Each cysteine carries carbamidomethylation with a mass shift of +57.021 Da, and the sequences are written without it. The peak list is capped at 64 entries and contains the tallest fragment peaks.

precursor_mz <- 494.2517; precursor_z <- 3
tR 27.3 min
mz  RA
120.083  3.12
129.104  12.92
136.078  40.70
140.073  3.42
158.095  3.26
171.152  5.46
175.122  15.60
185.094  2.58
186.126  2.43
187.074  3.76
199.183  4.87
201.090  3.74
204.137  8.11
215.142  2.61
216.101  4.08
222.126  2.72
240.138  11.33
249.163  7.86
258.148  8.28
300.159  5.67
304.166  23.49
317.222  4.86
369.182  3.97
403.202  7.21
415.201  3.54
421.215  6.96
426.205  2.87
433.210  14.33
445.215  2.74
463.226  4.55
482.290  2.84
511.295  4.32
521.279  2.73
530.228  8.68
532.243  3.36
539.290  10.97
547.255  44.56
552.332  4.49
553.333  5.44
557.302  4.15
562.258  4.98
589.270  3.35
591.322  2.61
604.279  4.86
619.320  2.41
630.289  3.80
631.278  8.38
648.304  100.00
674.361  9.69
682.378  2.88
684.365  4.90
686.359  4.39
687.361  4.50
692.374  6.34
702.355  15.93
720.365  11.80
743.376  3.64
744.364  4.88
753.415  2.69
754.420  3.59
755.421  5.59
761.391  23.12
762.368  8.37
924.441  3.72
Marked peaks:
y1 +R: 175.122
y2 +E: 304.166
y3 +E: 433.210
y4 +N: 547.255
y5 +T: 648.304
y6 +I: 761.391
b2 +EK: 258.148
b5 +EGI: 557.302
b6 +Y: 720.365
y1-NH3: 158.095
y3-H2O: 415.201
y4-NH3: 530.228
y5-H2O: 630.289
y5-NH3: 631.278
y6-H2O: 743.376
y6-NH3: 744.364
b2-H2O: 240.138
b3-H2O: 369.182
b3-H2O 2+: 185.094
b4-H2O: 426.205
b5-H2O: 539.290
b6-H2O: 702.355
a6: 692.374
internal EG: 187.074
internal IT: 215.142
internal TN: 216.101
internal EGI: 300.159
internal EGIY: 463.226
imm Y: 136.078
Proposed peptide: EKEGIYITNEER (99%)
Formula: C63H101N17O24
Calculated mass: 1479.7205 Da
Explained intensity: 70%
Observed mass: 1479.733 Da

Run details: Biological source: Homo sapiens. Fragmented by HCD.